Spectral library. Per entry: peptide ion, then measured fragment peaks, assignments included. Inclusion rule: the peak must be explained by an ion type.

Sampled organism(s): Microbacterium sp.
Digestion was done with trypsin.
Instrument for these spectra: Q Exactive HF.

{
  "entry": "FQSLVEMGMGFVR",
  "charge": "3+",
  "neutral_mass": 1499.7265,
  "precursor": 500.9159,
  "data": {"104.05": [100, "imm. M"], "120.08": [43, "imm. F"], "173.13": [7, "int SL-CO"], "175.12": [30, "y1"], "201.12": [8, "int SL"], "257.16": [6, "y2-NH3"], "276.13": [17, "b2"], "345.16": [11, "b3-H2O"], "478.28": [56, "y4"], "609.32": [10, "y5"], "666.34": [42, "y6"], "797.38": [6, "y7"]}
}
How sure: confident, 99%

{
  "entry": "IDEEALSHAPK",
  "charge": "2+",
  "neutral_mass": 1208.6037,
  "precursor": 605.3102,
  "data": {"86.10": [100, "imm. L/I"], "102.05": [4, "imm. E"], "110.07": [7, "imm. H"], "147.11": [4, "y1"], "201.12": [18, "a2"], "209.10": [5, "int HA"], "226.16": [4, "y2-H2O"], "229.12": [35, "b2"], "244.17": [26, "y2"], "245.08": [6, "int DE"], "296.14": [6, "int SHA"], "315.20": [6, "y3"], "374.12": [4, "int DEE"], "409.22": [6, "int ALSH"], "539.29": [15, "y5"], "652.37": [5, "y6"], "723.42": [21, "y7"], "852.46": [9, "y8"], "981.49": [5, "y9"], "1096.52": [24, "y10"]}
}
How sure: confident, 99%

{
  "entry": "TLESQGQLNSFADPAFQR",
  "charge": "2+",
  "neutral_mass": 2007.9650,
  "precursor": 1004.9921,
  "data": {"175.12": [23, "y1"], "187.14": [24, "a2"], "215.14": [22, "b2"], "303.18": [5, "y2"], "344.18": [6, "b3"], "450.24": [5, "y3"], "618.34": [100, "y5"], "733.36": [6, "y6"], "951.47": [6, "y8"], "1038.50": [8, "y9"], "1152.56": [27, "y10"], "1265.63": [19, "y11"], "1450.69": [19, "y13"], "1578.79": [6, "y14"]}
}
How sure: confident, 99%